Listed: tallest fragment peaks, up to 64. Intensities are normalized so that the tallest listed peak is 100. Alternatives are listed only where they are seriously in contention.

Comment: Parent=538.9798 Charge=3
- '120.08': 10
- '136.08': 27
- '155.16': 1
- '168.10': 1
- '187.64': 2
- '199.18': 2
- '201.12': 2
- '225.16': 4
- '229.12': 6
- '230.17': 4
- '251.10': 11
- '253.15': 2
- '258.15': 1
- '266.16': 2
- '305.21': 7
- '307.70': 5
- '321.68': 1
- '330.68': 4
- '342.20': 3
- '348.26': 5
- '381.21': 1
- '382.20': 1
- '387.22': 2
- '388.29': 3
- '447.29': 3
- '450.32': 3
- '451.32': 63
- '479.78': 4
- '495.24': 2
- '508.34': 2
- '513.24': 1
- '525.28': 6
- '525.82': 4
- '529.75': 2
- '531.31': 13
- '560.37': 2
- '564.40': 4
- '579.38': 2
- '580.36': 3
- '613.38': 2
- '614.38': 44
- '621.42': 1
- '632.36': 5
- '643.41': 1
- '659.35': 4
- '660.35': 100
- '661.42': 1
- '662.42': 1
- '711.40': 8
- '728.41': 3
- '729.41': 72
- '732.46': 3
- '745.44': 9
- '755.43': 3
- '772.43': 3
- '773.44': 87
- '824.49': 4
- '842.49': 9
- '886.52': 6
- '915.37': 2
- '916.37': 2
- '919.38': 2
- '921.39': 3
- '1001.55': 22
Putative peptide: [TMTpro]-PEELIDYK[TMTpro]
Estimated confidence: 99%
Modified residues: a TMTpro tag on the N-terminus and a TMTpro tag on K8
Mass error: +0.9 ppm
Bonds covered: 6 of 7
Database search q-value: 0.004
Precursor neutral mass: 1613.918 Da
Peak identities: imm Y 136.08, int ID-CO 201.12, int ID 229.12, whole tag 305.21, y2²⁺ 307.70, int LID 342.20, y1 451.32, b2 531.31, y2 614.38, a3 632.36, b3 660.35, y3-H2O 711.40, y3 729.41, a4 745.44, b4-H2O 755.43, b4 773.44, y4-H2O 824.49, y4 842.49, b5 886.52, b6 1001.55

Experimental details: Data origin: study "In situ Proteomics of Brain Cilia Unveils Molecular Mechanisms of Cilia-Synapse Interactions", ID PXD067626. The material is from Mus musculus. Sample details: extract: streptavidin-enriched biotinylated proteins; fraction: fraction 5. Protease used: trypsin. The technique used to fragment the peptides was HCD.